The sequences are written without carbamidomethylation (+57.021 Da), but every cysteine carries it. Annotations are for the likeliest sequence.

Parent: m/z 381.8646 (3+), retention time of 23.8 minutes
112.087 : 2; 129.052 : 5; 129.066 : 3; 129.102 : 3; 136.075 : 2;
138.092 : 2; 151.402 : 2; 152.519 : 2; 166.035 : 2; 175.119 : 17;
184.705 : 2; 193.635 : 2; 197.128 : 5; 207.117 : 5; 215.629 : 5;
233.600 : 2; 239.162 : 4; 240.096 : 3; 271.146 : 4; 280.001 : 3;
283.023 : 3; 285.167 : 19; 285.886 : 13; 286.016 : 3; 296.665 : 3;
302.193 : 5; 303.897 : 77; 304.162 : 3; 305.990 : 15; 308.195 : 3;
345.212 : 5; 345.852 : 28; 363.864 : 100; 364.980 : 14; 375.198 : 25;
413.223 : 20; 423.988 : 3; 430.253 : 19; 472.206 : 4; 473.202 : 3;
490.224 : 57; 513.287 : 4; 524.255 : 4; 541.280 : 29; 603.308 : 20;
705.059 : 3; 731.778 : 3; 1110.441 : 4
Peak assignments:
ion	m/z
y1 +R	175.119
y2 +E	304.162
y3 +A	375.198
y4 +D	490.224
y5 +L	603.308
b2 +RQ	285.167
b3 +Q	413.223
b3^2+	207.117
b4 +Q	541.280
b4^2+	271.146
y4-NH3	473.202
b4-NH3	524.255
a4	513.287
imm. R-NH3	112.087
Matches: {"RQQQLDAER": 0.90}
PTMs: none
Elemental formula: C45H78N18O17
Theoretical neutral mass: 1142.5792 Da
Precursor mass error: -6.3 ppm
Intensity explained: 38%
Bonds covered: 7 of 8
Protein: Gem-associated protein 8 (GEMIN8, Q9NWZ8)
Taxon: Homo sapiens
Precursor neutral mass: 1142.572 Da
Stretches of unproven order: R1-Q2

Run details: The sample is from Homo sapiens. The proteins underwent trypsin digestion. Fragmentation: HCD.